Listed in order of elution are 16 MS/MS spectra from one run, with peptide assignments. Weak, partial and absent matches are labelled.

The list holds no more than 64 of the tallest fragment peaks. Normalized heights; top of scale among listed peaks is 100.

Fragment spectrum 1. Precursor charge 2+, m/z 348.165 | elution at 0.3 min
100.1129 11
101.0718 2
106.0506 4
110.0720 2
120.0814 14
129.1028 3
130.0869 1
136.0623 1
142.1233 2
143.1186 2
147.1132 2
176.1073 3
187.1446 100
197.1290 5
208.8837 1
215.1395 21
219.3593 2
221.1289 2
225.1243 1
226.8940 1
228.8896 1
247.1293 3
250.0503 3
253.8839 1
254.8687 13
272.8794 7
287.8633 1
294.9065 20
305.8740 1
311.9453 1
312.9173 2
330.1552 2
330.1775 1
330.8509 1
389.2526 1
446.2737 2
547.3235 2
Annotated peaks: no ion series assigned
Rank 1: no peptide assigned

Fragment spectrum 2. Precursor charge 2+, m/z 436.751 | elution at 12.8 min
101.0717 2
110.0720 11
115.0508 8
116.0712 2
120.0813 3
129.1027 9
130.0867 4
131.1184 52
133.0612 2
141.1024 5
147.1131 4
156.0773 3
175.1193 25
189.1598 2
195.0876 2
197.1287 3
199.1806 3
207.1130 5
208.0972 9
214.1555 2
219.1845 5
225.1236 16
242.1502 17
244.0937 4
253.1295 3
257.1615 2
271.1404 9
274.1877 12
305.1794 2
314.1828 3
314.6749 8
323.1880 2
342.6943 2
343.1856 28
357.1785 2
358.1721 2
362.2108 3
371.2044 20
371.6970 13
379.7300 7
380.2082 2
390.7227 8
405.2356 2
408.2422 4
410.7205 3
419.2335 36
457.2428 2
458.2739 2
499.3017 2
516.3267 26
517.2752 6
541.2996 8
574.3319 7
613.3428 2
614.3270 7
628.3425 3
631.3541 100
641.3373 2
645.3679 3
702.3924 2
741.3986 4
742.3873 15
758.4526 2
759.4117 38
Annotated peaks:
y1+	175.1193
a3+	214.1555
b3+	242.1502
int(GAD)	244.0937
y2-NH3+	257.1615
y2+	274.1877
y5-H2O++	342.6943
y5-NH3++	343.1856
b4+	357.1785
int(DK[GG])	358.1721
y6-H2O++	371.2044
y6-NH3++	371.6970
y6++	380.2082
int(DK[GG]V)	457.2428
y3-NH3+	499.3017
y3+	516.3267
y4-H2O+	613.3428
y4-NH3+	614.3270
y4+	631.3541
y5+	702.3924
y6-H2O+	741.3986
y6-NH3+	742.3873
y6+	759.4117
Rank 1: LGADK[GG]VR (good)
Modifications: a diglycine remnant of ubiquitin on K5
Calculated mass: 871.4876 Da
Source protein: Bifunctional ligase/repressor BirA (birA, P06709)
Protein's organism: Escherichia coli

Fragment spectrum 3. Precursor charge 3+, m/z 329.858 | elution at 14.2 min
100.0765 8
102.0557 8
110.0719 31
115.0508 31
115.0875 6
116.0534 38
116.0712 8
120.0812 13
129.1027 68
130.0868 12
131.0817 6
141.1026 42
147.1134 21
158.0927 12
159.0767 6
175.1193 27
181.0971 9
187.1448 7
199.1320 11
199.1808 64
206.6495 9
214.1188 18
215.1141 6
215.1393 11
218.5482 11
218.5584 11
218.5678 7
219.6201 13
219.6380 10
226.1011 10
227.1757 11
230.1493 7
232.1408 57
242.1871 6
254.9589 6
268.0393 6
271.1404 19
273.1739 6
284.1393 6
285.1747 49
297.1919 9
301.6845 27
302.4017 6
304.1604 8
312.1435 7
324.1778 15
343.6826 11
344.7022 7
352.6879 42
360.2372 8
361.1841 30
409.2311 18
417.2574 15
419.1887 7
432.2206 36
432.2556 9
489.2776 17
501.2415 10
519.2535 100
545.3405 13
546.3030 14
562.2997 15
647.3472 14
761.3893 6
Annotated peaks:
E immonium	102.0557
y1-NH3+	158.0927
y1+	175.1193
y3++	181.0971
a2+	199.1808
y2-NH3+	215.1141
b2+	227.1757
y2+	232.1408
y3+	361.1841
y4+	432.2206
y5-H2O+	501.2415
y5+	519.2535
y6+	761.3893
Rank 1: ILK[GG]SAEGR (good)
Modifications: a diglycine remnant of ubiquitin on K3
Calculated mass: 986.5509 Da
Source protein: 5-aminolevulinate synthase, non-specific, mitochondrial (ALAS1, P13196)
Protein's organism: Homo sapiens

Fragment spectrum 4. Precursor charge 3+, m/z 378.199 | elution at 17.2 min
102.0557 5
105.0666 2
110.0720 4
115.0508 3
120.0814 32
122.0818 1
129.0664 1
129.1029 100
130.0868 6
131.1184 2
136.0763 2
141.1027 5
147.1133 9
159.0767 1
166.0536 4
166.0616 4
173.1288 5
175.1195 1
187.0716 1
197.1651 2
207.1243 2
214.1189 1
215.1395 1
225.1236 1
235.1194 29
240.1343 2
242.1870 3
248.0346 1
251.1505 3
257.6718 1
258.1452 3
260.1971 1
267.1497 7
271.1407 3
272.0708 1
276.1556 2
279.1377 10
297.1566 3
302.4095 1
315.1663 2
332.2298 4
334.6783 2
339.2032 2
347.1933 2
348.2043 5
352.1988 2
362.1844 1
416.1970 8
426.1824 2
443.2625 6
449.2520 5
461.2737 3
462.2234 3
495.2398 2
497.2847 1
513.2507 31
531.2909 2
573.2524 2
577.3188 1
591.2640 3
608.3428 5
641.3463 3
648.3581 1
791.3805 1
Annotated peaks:
E immonium	102.0557
y1-H2O+	129.1029
y1-NH3+	130.0868
y1+	147.1133
y2-H2O+	258.1452
y2+	276.1556
y3+	347.1933
y4+	462.2234
y5-H2O+	573.2524
y5+	591.2640
y7+	791.3805
Rank 1: VK[GG]SLEDAEK (good)
Modifications: a diglycine remnant of ubiquitin on K2
Calculated mass: 1131.5772 Da
Source protein: Intraflagellar transport protein 46 homolog (IFT46, Q9NQC8)
Protein's organism: Homo sapiens

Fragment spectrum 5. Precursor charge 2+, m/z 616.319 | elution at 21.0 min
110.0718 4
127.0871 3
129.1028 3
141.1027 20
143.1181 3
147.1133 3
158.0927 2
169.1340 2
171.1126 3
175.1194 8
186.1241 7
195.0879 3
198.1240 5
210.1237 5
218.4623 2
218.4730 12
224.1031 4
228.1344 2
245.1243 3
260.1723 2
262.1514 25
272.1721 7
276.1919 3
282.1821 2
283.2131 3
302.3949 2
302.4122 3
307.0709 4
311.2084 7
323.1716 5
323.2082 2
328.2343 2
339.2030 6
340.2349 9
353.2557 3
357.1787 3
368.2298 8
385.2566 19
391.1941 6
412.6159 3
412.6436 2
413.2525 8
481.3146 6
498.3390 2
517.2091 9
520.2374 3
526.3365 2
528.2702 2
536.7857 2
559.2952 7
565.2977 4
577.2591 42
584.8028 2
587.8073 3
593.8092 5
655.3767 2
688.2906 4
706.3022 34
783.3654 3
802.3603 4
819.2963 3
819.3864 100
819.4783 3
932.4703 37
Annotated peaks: no ion series assigned
Rank 1: no peptide assigned

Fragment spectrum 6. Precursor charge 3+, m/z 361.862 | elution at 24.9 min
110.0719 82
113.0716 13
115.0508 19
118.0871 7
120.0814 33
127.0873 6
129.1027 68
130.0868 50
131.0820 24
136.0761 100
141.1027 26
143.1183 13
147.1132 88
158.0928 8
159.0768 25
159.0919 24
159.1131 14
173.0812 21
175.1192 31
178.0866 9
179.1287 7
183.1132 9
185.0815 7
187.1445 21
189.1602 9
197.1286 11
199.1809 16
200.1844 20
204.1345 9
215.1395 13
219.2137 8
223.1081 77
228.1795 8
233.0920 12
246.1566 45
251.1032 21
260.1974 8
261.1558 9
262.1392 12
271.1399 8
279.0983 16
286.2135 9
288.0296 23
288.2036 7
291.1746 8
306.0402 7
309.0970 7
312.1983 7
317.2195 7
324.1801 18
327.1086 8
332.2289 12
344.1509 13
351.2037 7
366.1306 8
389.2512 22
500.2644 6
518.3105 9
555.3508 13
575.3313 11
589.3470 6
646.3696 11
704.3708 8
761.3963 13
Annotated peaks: no ion series assigned
Rank 1: no reliable match

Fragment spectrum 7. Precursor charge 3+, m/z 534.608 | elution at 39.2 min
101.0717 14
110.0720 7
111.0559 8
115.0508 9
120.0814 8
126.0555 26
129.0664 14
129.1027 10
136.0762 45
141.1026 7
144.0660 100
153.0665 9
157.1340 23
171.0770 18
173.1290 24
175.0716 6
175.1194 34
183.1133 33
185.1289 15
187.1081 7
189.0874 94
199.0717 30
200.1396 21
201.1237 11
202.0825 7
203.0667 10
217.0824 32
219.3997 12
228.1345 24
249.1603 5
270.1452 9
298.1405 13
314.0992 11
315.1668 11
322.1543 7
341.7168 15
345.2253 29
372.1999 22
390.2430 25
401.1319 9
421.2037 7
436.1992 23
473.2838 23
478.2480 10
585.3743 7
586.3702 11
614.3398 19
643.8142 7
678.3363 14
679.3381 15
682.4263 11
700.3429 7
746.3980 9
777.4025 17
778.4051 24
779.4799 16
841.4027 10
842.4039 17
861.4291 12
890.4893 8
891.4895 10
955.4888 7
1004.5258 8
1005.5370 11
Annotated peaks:
Q immonium	101.0717
a2+	157.1340
y1+	175.1194
b2+	185.1289
y3+	345.2253
y4+	473.2838
y5+	586.3702
y11-H2O++	700.3429
y6+	746.3980
y7+	861.4291
Rank 1: LAQEGK[GG]DC[Carbamidomethyl]LQGLR (good)
Modifications: a diglycine remnant of ubiquitin on K6 and carbamidomethylation on C8
Calculated mass: 1600.7991 Da
Source protein: Protein strawberry notch homolog 2 (SBNO2, Q9Y2G9)
Protein's organism: Homo sapiens

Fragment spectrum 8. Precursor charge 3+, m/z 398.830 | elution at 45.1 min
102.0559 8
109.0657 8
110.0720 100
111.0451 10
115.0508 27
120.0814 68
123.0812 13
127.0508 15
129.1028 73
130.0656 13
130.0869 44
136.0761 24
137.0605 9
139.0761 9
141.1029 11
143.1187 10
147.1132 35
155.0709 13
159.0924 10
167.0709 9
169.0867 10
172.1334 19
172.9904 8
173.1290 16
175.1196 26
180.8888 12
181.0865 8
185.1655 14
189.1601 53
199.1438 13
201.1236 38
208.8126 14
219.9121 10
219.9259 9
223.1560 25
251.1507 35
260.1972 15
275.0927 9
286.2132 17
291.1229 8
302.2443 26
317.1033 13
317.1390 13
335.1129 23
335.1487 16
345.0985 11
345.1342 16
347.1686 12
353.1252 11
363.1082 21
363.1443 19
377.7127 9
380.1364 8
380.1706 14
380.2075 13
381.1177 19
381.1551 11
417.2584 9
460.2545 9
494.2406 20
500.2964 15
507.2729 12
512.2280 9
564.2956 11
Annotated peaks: no ion series assigned
Rank 1: none found

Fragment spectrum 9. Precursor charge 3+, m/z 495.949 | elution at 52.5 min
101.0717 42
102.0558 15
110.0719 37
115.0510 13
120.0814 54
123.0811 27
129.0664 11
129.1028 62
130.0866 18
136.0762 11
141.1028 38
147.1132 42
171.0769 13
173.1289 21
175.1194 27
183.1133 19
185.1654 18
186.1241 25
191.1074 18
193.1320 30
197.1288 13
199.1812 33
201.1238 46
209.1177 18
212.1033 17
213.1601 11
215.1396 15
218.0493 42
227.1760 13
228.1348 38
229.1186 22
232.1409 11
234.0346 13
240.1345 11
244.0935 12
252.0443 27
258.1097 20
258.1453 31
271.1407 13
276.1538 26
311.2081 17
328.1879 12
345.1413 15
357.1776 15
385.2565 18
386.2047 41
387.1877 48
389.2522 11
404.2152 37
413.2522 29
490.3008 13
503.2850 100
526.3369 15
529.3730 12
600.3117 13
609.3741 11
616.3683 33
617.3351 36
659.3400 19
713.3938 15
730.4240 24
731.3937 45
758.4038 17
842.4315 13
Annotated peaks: no ion series assigned
Rank 1: none found

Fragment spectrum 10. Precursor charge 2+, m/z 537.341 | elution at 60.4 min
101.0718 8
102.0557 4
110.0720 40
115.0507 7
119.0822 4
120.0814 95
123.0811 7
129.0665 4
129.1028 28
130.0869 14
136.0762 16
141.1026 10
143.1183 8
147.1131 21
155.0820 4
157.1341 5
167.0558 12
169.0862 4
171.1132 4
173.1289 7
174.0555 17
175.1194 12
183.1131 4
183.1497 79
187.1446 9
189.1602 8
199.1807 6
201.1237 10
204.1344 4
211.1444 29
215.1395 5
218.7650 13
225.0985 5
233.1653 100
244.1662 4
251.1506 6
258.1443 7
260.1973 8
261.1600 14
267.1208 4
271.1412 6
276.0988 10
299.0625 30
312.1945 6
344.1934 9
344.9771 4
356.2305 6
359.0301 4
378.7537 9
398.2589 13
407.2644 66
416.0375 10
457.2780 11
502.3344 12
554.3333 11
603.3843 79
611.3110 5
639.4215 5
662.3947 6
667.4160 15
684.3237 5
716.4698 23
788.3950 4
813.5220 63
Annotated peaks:
F immonium	120.0814
y1-H2O+	129.1028
y1-NH3+	130.0869
y1+	147.1131
int(IP-CO)	183.1497
int(IT-CO)	187.1446
int(IP)	211.1444
int(IT)	215.1395
a2+	233.1653
y2+	260.1973
b2+	261.1600
int(PIT)	312.1945
int(TK[GG])	344.1934
int(K[GG]L)	356.2305
y6-H2O++	398.2589
y6++	407.2644
int(ITK[GG])	457.2780
y3+	502.3344
b5-H2O+	554.3333
y4+	603.3843
int(PITK[GG]L)	667.4160
y5+	716.4698
y6+	813.5220
Rank 1: FIPITK[GG]LK (good)
Modifications: a diglycine remnant of ubiquitin on K6
Calculated mass: 1072.6645 Da
Source protein: Protein YIF1B (YIF1B, Q5BJH7)
Protein's organism: Homo sapiens

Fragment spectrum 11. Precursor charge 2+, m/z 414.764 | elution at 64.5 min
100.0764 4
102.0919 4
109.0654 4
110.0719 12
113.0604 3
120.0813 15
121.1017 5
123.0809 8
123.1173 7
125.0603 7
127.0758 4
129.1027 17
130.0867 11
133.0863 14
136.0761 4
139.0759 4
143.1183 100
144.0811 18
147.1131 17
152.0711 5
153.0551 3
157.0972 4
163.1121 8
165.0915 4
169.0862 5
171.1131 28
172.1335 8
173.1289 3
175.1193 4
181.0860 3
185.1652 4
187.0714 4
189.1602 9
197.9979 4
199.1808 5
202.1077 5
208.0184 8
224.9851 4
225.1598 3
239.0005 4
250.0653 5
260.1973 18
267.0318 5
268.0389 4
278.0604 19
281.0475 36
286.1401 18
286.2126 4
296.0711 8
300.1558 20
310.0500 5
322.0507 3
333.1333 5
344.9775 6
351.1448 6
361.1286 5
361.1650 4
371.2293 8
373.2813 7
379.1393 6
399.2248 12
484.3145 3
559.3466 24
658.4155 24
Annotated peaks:
y1-H2O+	129.1027
y1-NH3+	130.0867
a2+	143.1183
y1+	147.1131
b2+	171.1131
y2+	260.1973
int(VGE)	286.1401
int(GEI)	300.1558
y3+	373.2813
int(LVGE)	399.2248
y4-H2O+	484.3145
y5+	559.3466
y6+	658.4155
Rank 1: GLVGEIIK (fair)

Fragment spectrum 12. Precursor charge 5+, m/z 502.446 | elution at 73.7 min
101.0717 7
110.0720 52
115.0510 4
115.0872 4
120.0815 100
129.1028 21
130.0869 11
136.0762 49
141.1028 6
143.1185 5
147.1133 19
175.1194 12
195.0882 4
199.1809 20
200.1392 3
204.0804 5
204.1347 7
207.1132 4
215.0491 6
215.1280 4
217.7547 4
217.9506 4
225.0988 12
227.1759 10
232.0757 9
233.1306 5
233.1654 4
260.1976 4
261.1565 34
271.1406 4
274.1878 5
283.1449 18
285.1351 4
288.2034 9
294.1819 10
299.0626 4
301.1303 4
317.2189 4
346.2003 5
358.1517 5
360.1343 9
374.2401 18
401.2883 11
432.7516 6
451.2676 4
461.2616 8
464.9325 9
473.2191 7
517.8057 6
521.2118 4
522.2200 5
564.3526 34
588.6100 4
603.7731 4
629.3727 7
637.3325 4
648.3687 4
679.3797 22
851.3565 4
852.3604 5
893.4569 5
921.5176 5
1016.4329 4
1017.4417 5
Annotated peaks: no ion series assigned
Rank 1: none found

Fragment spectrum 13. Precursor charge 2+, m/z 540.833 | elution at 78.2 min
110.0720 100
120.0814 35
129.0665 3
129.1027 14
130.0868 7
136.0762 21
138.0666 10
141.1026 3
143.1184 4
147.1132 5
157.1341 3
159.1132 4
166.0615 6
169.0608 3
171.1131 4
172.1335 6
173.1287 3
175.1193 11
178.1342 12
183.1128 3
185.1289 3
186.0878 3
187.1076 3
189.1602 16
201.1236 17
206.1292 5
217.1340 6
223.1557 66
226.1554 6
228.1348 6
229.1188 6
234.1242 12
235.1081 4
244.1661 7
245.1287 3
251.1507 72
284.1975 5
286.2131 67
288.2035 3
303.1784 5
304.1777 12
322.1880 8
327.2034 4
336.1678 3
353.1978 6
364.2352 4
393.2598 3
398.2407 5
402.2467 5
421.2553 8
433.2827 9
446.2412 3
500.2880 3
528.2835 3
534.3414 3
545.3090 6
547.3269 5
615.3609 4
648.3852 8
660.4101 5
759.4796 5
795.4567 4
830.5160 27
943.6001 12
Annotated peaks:
H immonium	110.0720
y1-H2O+	129.1027
y1-NH3+	130.0868
y1+	147.1132
int(LA-CO)	157.1341
int(LA)	185.1289
a2+	223.1557
b2+	251.1507
b3-H2O+	304.1777
b3+	322.1880
int(EK[GG]K)	500.2880
y5+	759.4796
y6+	830.5160
y7+	943.6001
Rank 1: HLAIEK[GG]KK (speculative); alternatively HLAIEKK[GG]K (speculative)
Same sequence; the site is what is uncertain.

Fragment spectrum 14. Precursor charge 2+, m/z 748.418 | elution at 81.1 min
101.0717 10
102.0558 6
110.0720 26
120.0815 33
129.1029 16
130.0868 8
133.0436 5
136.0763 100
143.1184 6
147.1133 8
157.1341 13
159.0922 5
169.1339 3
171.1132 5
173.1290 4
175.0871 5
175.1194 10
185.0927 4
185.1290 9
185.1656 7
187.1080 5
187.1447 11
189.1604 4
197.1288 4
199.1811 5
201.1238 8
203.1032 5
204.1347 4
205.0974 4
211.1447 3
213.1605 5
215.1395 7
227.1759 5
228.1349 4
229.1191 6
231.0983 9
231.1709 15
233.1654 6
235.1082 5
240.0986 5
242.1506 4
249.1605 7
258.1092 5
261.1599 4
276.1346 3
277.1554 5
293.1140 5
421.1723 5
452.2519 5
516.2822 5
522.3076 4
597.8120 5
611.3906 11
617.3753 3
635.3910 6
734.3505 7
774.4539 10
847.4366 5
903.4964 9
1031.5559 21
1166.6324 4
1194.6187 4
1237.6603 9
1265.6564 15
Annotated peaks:
Q immonium	101.0717
E immonium	102.0558
Y immonium	136.0763
y2-H2O+	213.1605
y2+	231.1709
int(YEQ)	421.1723
b7++	452.2519
b8++	516.2822
b9++	597.8120
b5+	611.3906
b6+	774.4539
b7+	903.4964
b8+	1031.5559
b9+	1194.6187
a10+	1237.6603
b10+	1265.6564
Rank 1: IRDLLYEQYAIV (tentative)

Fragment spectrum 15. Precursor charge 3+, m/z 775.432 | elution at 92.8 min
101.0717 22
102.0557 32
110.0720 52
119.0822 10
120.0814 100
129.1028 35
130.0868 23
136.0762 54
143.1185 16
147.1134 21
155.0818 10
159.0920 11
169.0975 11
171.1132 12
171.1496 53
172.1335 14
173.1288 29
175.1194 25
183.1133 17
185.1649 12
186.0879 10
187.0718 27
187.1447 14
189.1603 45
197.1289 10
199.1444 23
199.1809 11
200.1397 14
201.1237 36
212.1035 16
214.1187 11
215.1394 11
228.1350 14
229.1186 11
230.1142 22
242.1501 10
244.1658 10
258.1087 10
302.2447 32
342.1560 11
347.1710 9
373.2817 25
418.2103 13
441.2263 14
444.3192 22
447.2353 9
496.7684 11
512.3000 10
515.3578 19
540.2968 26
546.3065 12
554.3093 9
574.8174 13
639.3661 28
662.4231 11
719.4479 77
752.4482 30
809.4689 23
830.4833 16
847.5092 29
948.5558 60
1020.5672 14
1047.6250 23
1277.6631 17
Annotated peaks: no ion series assigned
Rank 1: none found

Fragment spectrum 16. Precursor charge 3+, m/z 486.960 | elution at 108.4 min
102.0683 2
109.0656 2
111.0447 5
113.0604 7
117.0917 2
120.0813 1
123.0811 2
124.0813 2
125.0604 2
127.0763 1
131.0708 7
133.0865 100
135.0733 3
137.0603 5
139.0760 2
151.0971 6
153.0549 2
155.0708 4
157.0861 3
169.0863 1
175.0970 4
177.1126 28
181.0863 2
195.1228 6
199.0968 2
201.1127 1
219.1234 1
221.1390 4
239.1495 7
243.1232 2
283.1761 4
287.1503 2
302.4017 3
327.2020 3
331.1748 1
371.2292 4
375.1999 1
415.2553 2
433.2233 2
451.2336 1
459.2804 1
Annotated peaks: no ion series assigned
Rank 1: none found

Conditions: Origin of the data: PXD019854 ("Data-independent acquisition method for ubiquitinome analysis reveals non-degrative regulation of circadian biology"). The specimen is from Homo sapiens. The study develops a data-independent acquisition workflow for antibody-enriched diGly (ubiquitin remnant) peptides and applies it to TNF signaling and the circadian ubiquitinome in human cell lines. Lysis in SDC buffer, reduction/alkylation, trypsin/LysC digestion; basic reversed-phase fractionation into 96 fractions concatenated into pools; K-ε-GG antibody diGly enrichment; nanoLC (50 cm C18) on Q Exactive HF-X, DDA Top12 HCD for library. Recorded for this sample: strain: U2OS; material: cells; treatment: MG132 (proteasome inhibitor); dose: 10 µM; time: 4 h; medium: DMEM with 10% fetal bovine serum; extract: diGly (K-ε-GG) antibody enrichment; fraction: pool P1. Protein cleavage by trypsin. Fragmentation method: HCD.